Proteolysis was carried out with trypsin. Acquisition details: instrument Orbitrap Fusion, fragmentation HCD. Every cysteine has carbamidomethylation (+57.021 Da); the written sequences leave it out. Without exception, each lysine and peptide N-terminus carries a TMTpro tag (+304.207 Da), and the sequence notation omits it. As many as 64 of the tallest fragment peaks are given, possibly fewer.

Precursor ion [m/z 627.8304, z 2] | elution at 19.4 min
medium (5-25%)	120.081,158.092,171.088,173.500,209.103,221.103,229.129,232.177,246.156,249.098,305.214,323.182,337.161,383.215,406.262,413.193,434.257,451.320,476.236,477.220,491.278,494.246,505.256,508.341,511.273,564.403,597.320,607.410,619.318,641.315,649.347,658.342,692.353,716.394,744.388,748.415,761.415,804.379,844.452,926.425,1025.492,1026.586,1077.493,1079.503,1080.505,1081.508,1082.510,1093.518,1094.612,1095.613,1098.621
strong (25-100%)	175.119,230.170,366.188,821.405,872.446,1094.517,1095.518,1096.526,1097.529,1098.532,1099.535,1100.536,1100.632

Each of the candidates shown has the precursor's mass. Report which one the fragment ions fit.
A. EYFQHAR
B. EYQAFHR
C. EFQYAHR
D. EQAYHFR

EYFQHAR, labeled A. The matched b and y ions number 11 for A, 5 for B, 5 for C and 3 for D.

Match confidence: 0.99
Fragment assignments: 175.119 -> y1 | 246.156 -> y2 | 383.215 -> y3 | 511.273 -> y4 | 658.342 -> y5 | 821.405 -> y6 | 434.257 -> b1 | 597.320 -> b2 | 744.388 -> b3 | 872.446 -> b4 | 505.256 -> b5++ | 158.092 -> y1-NH3 | 229.129 -> y2-NH3 | 366.188 -> y3-NH3 | 494.246 -> y4-NH3 | 641.315 -> y5-NH3 | 804.379 -> y6-NH3 | 406.262 -> a1 | 716.394 -> a3 | 844.452 -> a4 | 619.318 -> precursor-NH3++ | 337.161 -> internal-QHA | 413.193 -> internal-FQH | 120.081 -> F immonium | 305.214 -> cleaved tag